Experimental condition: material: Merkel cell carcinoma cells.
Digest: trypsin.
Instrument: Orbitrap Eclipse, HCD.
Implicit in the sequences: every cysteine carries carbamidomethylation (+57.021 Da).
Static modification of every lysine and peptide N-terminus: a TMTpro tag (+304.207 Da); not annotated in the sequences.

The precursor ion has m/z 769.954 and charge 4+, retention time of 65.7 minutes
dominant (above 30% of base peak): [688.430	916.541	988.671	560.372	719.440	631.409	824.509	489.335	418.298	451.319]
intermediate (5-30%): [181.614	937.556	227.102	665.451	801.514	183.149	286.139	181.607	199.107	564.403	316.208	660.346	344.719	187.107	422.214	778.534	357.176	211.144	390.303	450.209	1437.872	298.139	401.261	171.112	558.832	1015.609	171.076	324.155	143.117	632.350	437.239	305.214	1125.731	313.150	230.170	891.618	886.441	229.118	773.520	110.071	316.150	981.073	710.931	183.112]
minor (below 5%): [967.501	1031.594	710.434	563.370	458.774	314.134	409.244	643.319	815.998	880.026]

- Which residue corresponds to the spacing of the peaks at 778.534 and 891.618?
  The two peaks differ by 113.084; this matches leucine or isoleucine (L/I), residue mass 113.084.

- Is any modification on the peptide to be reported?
  Nope.

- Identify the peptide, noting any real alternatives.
  IAAAGLDVTSPEPLPTNHPLLTLK
P(correct): 99%

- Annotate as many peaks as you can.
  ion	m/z
b5	688.430
b7	916.541
y6	988.671
b3	560.372
y10^2	719.440
b4	631.409
y12^2	824.509
b2	489.335
b1	418.298
y1	451.319
y14^2	937.556
int. PE	227.102
y3	665.451
b6	801.514
int. PL-CO	183.149
int. GLD	286.139
int. PT	199.107
y2	564.403
int. PLPTNH	660.346
y4	778.534
int. AGLD	357.176
int. PL	211.144
a1	390.303
int. PTNH	450.209
y10	1437.872
int. DVT-H2O	298.139
int. GL	171.112
b8	1015.609
int. PEP	324.155
int. GL-CO	143.117
int. PEPL	437.239
tag ion	305.214
y7	1125.731
int. PTN	313.150
y5	891.618
int. LD	229.118
a6	773.520
immonium H	110.071
int. DVT	316.150
y15^2	981.073
y10-NH3^2	710.931
y16^2	1031.594
y10-H2O^2	710.434
y7^2	563.370
int. SPE	314.134
int. PLPT	409.244
y12-NH3^2	815.998
y13-H2O^2	880.026

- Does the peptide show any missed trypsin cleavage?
  No missed sites.

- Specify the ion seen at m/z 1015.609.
  That's b8 at m/z 1015.609, in other words the first 8 residues (IAAAGLDV), charge 1+.